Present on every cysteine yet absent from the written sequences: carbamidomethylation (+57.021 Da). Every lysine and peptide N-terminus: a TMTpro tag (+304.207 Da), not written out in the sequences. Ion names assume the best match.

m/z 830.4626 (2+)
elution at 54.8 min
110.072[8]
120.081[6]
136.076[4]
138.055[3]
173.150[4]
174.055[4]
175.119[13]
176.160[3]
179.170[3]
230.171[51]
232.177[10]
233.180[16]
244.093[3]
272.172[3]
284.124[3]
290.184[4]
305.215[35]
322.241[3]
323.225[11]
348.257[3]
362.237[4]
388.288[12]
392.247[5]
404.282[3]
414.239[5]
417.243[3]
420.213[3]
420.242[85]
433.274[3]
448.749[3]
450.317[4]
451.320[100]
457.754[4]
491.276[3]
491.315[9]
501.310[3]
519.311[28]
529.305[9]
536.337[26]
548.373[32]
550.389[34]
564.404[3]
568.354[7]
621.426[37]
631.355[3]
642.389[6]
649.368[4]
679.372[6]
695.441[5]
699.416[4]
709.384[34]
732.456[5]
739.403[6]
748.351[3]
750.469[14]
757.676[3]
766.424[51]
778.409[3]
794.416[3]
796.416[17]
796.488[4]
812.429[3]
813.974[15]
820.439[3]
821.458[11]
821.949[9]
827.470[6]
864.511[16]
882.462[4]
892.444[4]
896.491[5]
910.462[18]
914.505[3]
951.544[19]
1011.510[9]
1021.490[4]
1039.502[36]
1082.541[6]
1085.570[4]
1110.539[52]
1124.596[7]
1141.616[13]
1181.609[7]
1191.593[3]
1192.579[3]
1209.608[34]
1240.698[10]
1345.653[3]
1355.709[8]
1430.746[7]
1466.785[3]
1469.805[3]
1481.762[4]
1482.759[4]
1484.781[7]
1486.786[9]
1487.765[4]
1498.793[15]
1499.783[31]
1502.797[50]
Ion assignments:
y1	451.320
y2	550.389
y3	621.426
y4	750.469
y5	864.511
y6	951.544
y7	1141.616
y8	1240.698
b1	420.242
b2	519.311
b3	709.384
b4	796.416
b5	910.462
b6	1039.502
b7	1110.539
b8	1209.608
y4-18	732.456
y7-17	1124.596
b4-18	778.409
b5-18	892.444
b6-18	1021.490
b8-18	1191.593
b8-17	1192.579
a1	392.247
a2	491.315
a5	882.462
a6	1011.510
a7	1082.541
a8	1181.609
prec-18^2	821.458
prec-17^2	821.949
internal NE	244.093
intact tag	305.215
Rank 1: DVW[Trp->Kynurenin]SNEAVK
Chance of being right: 0.90
Lower-ranked matches: none close
Mods: oxidation to kynurenine on W3 | Error: -1.1 ppm | Bond coverage: 8 of 8 | Source protein: UBX domain-containing protein 7 (UBXN7, O94888) | Location: 186-194 | Protein's organism: Homo sapiens | Order not shown by the fragments: none

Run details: The sample: organism: Homo sapiens; influenza A virus; strain: A549; material: cells; fraction: F13. Digestion protease: trypsin. Fragmentation by HCD.